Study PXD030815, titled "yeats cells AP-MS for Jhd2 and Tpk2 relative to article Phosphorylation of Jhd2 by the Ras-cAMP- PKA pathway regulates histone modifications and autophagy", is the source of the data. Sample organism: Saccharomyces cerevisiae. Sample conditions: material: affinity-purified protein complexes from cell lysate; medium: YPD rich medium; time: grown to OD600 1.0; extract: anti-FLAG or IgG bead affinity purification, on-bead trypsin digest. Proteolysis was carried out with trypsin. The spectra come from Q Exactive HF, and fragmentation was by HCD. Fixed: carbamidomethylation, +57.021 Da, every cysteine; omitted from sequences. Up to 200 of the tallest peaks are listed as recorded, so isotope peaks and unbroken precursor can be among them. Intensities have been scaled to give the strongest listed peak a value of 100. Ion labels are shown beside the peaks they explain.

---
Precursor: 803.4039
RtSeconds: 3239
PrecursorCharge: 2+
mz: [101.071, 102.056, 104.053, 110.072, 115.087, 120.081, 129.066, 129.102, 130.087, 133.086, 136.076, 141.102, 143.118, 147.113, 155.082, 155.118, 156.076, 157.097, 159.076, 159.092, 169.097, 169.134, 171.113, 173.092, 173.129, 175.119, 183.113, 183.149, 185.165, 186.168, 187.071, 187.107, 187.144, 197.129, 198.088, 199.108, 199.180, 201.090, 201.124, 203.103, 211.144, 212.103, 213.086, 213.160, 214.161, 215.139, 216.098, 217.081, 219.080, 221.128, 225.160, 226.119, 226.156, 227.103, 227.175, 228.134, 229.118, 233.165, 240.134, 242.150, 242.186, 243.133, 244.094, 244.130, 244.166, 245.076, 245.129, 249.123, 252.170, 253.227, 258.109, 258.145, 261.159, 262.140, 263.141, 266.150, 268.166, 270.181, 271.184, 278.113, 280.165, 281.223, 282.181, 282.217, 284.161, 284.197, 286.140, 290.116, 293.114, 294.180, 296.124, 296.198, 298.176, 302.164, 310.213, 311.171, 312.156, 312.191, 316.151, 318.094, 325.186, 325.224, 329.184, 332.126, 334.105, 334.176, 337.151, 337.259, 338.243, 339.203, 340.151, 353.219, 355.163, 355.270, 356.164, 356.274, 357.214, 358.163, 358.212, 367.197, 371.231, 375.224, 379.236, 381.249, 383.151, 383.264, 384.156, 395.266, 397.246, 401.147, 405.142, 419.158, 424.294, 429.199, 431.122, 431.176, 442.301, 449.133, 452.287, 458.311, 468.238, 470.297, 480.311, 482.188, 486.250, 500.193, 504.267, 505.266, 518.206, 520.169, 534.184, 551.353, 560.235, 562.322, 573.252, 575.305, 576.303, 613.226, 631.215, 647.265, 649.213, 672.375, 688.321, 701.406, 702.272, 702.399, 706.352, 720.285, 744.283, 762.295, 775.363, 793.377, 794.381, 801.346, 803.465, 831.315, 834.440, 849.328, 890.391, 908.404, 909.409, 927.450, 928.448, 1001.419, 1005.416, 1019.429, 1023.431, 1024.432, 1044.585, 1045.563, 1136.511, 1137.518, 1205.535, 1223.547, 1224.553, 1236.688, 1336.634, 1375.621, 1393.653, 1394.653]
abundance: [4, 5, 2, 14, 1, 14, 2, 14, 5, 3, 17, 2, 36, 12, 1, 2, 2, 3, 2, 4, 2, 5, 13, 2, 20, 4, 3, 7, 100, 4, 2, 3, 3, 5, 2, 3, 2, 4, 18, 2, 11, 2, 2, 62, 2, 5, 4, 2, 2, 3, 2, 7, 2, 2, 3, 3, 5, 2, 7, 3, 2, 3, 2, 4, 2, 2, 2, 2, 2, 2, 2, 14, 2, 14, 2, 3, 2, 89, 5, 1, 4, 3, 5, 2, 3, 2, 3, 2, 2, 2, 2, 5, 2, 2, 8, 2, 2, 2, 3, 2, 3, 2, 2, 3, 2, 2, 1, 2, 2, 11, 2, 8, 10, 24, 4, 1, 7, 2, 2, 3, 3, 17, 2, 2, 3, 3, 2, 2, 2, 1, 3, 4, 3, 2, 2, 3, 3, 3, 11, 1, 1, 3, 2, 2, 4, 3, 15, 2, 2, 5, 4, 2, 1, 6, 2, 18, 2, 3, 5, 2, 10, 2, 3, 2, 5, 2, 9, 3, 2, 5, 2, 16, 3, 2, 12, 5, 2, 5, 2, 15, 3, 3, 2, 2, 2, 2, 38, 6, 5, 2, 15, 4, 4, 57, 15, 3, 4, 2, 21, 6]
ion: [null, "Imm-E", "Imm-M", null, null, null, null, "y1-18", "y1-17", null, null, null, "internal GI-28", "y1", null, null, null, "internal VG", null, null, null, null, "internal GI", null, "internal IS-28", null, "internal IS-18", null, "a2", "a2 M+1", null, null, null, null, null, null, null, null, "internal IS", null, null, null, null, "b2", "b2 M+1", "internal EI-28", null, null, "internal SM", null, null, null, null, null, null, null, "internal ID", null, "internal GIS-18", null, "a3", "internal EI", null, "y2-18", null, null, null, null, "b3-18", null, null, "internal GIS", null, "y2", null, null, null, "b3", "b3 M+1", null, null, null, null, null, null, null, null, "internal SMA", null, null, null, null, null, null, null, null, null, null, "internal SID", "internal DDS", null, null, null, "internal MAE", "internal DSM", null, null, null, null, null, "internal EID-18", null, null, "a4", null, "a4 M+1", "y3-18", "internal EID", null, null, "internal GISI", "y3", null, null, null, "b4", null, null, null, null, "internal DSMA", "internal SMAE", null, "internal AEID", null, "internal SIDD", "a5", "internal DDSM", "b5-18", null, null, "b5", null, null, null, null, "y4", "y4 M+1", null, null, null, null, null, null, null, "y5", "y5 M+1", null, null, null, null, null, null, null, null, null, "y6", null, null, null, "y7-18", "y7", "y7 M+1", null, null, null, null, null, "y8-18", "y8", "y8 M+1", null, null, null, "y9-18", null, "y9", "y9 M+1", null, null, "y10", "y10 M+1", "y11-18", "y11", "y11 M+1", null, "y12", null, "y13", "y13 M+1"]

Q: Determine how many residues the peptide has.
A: Its length is 15 residues.

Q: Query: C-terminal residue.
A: Lysine, symbol K.

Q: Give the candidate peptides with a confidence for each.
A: LVGISIDDSMAEIDK
Estimated confidence: 99%